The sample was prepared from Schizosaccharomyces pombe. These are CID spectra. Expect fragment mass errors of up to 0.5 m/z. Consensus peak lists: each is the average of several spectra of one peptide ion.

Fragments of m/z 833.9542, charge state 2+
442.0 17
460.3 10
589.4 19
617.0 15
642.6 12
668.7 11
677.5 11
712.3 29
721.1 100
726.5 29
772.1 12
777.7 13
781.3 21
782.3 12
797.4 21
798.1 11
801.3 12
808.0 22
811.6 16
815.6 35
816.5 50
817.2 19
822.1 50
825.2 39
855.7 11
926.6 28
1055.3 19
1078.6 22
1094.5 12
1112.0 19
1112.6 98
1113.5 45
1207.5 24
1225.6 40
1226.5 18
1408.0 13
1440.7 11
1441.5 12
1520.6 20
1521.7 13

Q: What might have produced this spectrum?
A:
#1 LISQLGEEAHESLLK (99%)

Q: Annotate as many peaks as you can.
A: 442.0: b_4+ | 460.3: y_4+ | 589.4: y_5+ | 677.5: y_12++ | 721.1: y_13++ | 726.5: y_6+ | 777.7: y_14++ | 797.4: y_7+ | 825.2: parent-H2O++ | 926.6: y_8+ | 1055.3: y_9+ | 1078.6: b_10+ | 1094.5: y_10-H2O+ | 1112.6: y_10+ | 1113.5: y_10+ iso1 | 1207.5: b_11+ | 1225.6: y_11+ | 1226.5: y_11+ iso1 | 1440.7: y_13+ | 1441.5: y_13+ iso1 | 1520.6: b_14+ | 1521.7: b_14+ iso1